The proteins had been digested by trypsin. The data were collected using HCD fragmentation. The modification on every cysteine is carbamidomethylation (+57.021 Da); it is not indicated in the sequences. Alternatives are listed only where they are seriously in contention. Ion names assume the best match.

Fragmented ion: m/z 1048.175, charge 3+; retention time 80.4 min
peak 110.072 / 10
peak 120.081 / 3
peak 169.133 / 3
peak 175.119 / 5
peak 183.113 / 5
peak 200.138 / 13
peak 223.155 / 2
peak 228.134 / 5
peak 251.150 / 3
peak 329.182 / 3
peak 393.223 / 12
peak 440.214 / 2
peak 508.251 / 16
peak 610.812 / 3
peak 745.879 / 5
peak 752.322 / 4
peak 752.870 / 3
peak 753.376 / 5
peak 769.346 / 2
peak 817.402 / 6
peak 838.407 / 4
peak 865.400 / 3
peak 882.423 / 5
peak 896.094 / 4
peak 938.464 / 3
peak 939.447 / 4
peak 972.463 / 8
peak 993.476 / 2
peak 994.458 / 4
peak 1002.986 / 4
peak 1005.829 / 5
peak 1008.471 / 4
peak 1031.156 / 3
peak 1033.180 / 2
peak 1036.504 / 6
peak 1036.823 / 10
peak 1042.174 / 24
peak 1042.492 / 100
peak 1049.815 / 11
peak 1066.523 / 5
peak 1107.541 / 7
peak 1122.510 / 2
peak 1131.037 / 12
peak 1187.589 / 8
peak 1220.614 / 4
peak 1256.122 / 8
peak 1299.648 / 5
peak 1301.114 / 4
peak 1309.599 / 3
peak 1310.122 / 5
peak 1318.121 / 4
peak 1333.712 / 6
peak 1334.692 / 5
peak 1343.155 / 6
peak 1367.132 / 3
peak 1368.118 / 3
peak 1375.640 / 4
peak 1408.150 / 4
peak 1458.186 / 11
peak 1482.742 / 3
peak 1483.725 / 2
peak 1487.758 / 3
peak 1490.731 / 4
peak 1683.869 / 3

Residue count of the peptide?
27 amino acid residues.

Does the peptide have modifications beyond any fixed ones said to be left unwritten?
Nope.

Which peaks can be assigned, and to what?
y1 +R = 175.119, y3 +AF = 393.223, y4 +D = 508.251, y7 +ELD = 865.400, y8 +Q = 993.476, y13^2 = 752.870, y14^2 +E = 817.402, y16^2 +LE = 938.464, y18^2 +QQ = 1066.523, y19^2 +E = 1131.037, y20^2 +L = 1187.589, y21^2 +H = 1256.122, y22^2 +S = 1299.648, y23^2 +S = 1343.155, y25^2 +TE = 1458.186, y25^3 = 972.463, b2 +QV = 228.134, b3 +T = 329.182, b7 = 769.346, b8 +L = 882.423, b23^2 = 1318.121, b24^2 +D = 1375.640, b4-H2O = 440.214, b7-NH3 = 752.322, b9-NH3 = 994.458, b10-NH3 = 1122.510, b17-NH3^2 = 939.447, b23-NH3^2 = 1309.599, b24-NH3^2 = 1367.132, a2 = 200.138, prec-H2O^3 = 1042.174, prec-NH3^3 = 1042.492, internal-HL-CO = 223.155, internal-HL = 251.150, imm(H) = 110.072, imm(F) = 120.081, y13^2 13C = 753.376

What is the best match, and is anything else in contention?
1. QVTESSHLEQQLEEANAVRQELDDAFR [99%]